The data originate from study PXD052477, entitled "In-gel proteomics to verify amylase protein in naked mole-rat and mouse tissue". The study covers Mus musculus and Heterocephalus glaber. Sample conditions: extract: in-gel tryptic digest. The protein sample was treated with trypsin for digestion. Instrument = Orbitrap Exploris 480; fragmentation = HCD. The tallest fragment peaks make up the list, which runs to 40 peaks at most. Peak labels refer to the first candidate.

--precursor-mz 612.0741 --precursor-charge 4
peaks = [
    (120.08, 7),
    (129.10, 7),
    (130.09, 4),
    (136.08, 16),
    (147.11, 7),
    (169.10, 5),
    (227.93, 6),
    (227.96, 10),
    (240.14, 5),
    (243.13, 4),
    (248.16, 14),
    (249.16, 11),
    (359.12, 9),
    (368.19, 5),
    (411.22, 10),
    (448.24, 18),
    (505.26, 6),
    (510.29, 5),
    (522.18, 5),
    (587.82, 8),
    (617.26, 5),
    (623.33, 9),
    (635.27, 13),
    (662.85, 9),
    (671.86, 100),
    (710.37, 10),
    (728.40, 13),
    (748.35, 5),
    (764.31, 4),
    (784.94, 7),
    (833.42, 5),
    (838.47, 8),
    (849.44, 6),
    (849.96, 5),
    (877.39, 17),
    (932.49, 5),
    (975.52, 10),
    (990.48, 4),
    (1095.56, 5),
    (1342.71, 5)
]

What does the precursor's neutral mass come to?
Result 2444.267 Da; calc: (m/z − 1.00728) × 4.

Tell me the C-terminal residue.
Residue: lysine (K).

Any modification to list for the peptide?
No, none to report.

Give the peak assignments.
y1 +K (147.11), y2 +T (248.16), y3 +Y (411.22), y4 +V (510.29), y6 +AE (710.37), y7 +K (838.47), y8 +H (975.52), y10^2+ +AQ (587.82), y11^2+ +A (623.33), y12^2+ +P (671.86), y12^3+ (448.24), y13^2+ +L (728.40), y14^2+ +L (784.94), b6 (635.27), b7 +I (748.35), b8 +E (877.39), b9 +L (990.48), y1-18 (129.10), y1-17 (130.09), y12-18^2+ (662.85), b6-18 (617.26), a2 (249.16), internal PA (169.10), internal PAA (240.14), internal IE (243.13), internal GADD (359.12), internal PAAQ (368.19), internal PAAQH (505.26), immonium Y (136.08)

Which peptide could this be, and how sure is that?
IYGADDIELLPAAQHKAEVYTK (very high)